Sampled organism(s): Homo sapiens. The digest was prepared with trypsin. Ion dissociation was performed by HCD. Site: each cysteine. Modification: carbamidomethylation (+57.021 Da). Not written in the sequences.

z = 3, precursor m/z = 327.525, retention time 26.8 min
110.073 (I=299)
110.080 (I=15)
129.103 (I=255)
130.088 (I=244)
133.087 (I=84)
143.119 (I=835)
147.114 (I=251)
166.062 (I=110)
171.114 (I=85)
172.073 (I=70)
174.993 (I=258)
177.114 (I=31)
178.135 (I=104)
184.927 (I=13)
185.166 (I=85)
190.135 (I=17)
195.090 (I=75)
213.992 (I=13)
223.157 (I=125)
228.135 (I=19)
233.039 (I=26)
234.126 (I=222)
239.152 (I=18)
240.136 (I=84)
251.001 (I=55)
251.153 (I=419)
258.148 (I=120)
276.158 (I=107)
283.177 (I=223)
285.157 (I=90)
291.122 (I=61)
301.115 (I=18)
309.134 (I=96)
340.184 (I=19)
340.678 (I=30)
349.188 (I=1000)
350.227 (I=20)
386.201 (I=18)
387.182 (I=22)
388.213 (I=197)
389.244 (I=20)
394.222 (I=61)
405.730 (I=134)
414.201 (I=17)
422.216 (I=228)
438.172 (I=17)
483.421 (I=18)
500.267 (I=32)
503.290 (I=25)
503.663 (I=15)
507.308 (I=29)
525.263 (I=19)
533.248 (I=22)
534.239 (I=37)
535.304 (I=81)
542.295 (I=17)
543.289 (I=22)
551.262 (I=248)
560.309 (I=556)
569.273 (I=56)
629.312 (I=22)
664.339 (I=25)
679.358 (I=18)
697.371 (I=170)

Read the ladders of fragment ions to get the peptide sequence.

The 3+ precursor ion, m/z 327.525, has neutral mass 979.553 Da.

y ladder, read from the C-terminal end, beginning with water plus a proton (19.018):
y1 147.114: +128.096 = K
y2 276.158: +129.044 = E
y3 389.244: +113.086 = L/I
y4 503.290: +114.046 = N
y5 560.309: +57.019 = G
y6 697.371: +137.062 = H
Subtracting the last y ion from MH+: 283.19 = a gap of unknown composition

Together the steps give <283.19>HGNLEK, with each open stretch written as its mass. L is written for L/I.

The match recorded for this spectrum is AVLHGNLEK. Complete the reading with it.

The gap of 283.19 is AVL, calculated 283.190.
The whole peptide comes to 979.545 Da, against 979.553 measured.

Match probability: 99%
Assignments: 110.073 = imm H, 129.103 = y1-H2O, 130.088 = y1-NH3, 143.119 = a2, 147.114 = y1, 171.114 = b2, 172.073 = int(GN), 195.090 = int(HG), 223.157 = int(LH-CO), 228.135 = int(NL), 251.153 = int(LH), 258.148 = y2-H2O, 276.158 = y2, 285.157 = int(GNL), 309.134 = int(HGN), 340.184 = y6-H2O++, 340.678 = y6-NH3++, 349.188 = y6++, 389.244 = y3, 405.730 = y7++, 414.201 = int(GNLE), 422.216 = int(LHGN), 503.290 = y4, 542.295 = y5-H2O, 560.309 = y5, 679.358 = y6-H2O, 697.371 = y6